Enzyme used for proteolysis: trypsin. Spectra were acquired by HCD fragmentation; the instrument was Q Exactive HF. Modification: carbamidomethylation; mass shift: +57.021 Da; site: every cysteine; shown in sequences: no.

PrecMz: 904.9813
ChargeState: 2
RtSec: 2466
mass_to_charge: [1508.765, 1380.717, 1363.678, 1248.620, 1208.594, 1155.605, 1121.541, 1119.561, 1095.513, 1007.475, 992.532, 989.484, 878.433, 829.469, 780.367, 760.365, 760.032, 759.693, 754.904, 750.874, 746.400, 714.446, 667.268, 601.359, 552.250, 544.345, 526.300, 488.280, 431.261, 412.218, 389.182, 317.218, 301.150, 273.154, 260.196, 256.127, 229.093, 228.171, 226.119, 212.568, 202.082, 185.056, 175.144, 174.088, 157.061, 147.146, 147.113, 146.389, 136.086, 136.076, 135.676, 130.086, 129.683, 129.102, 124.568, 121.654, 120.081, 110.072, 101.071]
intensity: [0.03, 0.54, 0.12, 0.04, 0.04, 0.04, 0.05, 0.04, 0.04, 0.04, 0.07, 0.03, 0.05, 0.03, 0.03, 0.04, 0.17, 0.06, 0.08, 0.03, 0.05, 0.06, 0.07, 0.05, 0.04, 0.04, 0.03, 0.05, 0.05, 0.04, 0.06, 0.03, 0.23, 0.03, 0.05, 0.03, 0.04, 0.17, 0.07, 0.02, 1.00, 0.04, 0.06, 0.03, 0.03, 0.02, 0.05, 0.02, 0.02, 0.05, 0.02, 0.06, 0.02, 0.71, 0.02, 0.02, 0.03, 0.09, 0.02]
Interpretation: SNVKPQYYDLLNNIK
Est. probability: 99%
Lower-ranked matches: nothing close
Mods: none; Chemical formula: C82H129N21O25; Share of listed intensity explained: 77%; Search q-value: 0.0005; Measured neutral mass: 1807.948 Da; Order taken from the database: S1-N2
Peak labels:
m/z 101.07: imm(Q)
m/z 129.10: y1-H2O
m/z 130.09: y1-NH3
m/z 136.08: imm(Y)
m/z 147.11: y1
m/z 174.09: a2
m/z 185.06: b2-NH3
m/z 202.08: b2
m/z 226.12: int. PQ
m/z 228.17: int. VK
m/z 229.09: int. NN
m/z 260.20: y2
m/z 273.15: a3
m/z 301.15: b3
m/z 389.18: int. PQY
m/z 412.22: b4-NH3
m/z 488.28: y4
m/z 526.30: b5
m/z 601.36: y5
m/z 667.27: int. PQYYD
m/z 714.45: y6
m/z 746.40: y12-NH3++
m/z 754.90: y12++
m/z 829.47: y7
m/z 992.53: y8
m/z 1095.51: b9
m/z 1155.61: y9
m/z 1208.59: b10
m/z 1363.68: y11-NH3
m/z 1380.72: y11